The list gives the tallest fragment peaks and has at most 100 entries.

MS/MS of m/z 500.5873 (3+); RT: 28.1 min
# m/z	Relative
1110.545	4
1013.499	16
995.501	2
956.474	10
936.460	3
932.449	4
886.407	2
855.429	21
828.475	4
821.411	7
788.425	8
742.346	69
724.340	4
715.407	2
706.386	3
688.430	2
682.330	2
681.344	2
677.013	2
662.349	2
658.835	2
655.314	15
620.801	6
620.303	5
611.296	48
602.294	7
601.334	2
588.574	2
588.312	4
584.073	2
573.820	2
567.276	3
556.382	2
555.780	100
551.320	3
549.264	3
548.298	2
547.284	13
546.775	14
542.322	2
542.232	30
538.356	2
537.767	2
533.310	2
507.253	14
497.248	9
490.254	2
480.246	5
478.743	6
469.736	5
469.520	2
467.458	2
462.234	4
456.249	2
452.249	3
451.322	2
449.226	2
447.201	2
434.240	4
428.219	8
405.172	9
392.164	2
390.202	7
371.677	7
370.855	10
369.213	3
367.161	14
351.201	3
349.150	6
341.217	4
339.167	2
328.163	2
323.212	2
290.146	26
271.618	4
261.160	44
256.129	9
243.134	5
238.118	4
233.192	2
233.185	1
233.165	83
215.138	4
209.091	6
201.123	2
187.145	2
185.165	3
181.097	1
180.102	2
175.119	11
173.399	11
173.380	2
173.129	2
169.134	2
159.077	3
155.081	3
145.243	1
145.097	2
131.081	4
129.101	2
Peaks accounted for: 175.12 -> y1; 290.15 -> y2; 405.17 -> y3; 542.23 -> y4; 271.62 -> y4 2+; 655.31 -> y5; 328.16 -> y5 2+; 742.35 -> y6; 371.68 -> y6 2+; 855.43 -> y7; 428.22 -> y7 2+; 956.47 -> y8; 478.74 -> y8 2+; 1013.50 -> y9; 507.25 -> y9 2+; 1110.55 -> y10; 555.78 -> y10 2+; 370.86 -> y10 3+; 620.30 -> y11 2+; 261.16 -> b2; 390.20 -> b3; 548.30 -> b10 2+; 724.34 -> y6-H2O; 469.74 -> y8-H2O 2+; 546.78 -> y10-H2O 2+; 611.30 -> y11-H2O 2+; 233.17 -> a2; 131.08 -> internal GT-CO; 155.08 -> internal PG; 159.08 -> internal GT; 173.13 -> internal IS-CO; 187.15 -> internal TI-CO; 201.12 -> internal IS; 215.14 -> internal TI; 238.12 -> internal PGT-H2O; 243.13 -> internal LE; 256.13 -> internal PGT; 369.21 -> internal PGTI; 620.80 -> y11 2+ iso1
Sequences that fit:
  FLEPGTISIHDDR (secure)
Modified residues: none
Monoisotopic mass: 1498.7416 Da
Precursor mass error: -1.0 ppm
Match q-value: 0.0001
Residues the ladder does not order: F1-L2

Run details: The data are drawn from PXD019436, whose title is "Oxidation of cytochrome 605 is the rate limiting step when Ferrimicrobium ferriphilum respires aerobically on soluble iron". The sample comes from Ferrimicrobium acidiphilum DSM 19497. Recorded for this sample: run type: fraction series; strain: DSM 19497; material: cells; fraction: basic reverse phase fraction 10. The digesting enzyme was trypsin. Spectra were acquired by HCD fragmentation; the instrument was Orbitrap Fusion.